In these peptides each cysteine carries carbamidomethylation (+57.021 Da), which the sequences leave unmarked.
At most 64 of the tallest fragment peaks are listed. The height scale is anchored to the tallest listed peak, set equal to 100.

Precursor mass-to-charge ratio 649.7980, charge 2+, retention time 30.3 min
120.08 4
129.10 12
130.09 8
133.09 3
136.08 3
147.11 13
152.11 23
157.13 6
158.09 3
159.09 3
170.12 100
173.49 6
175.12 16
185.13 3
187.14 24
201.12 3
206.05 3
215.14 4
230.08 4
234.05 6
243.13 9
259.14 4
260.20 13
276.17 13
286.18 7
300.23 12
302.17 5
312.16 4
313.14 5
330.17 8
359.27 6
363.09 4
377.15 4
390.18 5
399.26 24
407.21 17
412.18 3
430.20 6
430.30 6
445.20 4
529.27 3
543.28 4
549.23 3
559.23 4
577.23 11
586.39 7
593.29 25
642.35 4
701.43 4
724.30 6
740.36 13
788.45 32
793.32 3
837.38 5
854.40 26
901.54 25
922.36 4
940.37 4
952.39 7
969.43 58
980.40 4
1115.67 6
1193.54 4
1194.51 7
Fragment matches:
175.12 → y1
276.17 → y2
407.21 → y3
593.29 → y4
740.36 → y5
854.40 → y6
969.43 → y7
330.17 → b2
445.20 → b3
559.23 → b4
158.09 → y1-NH3
259.14 → y2-NH3
390.18 → y3-NH3
837.38 → y6-NH3
952.39 → y7-NH3
312.16 → b2-H2O
313.14 → b2-NH3
302.17 → a2
377.15 → int(DNF)
120.08 → imm. F
159.09 → imm. W
Proposed sequence: DK(hib)DNFWMTR
Assignment confidence: very likely
Mass error: +4.1 ppm | Explained intensity: 35% | Protein's organism: Mus musculus | Precursor neutral mass: 1297.581 Da

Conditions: Material from Mus musculus was analysed. The digest was prepared with trypsin. Instrument: Q Exactive Plus, HCD.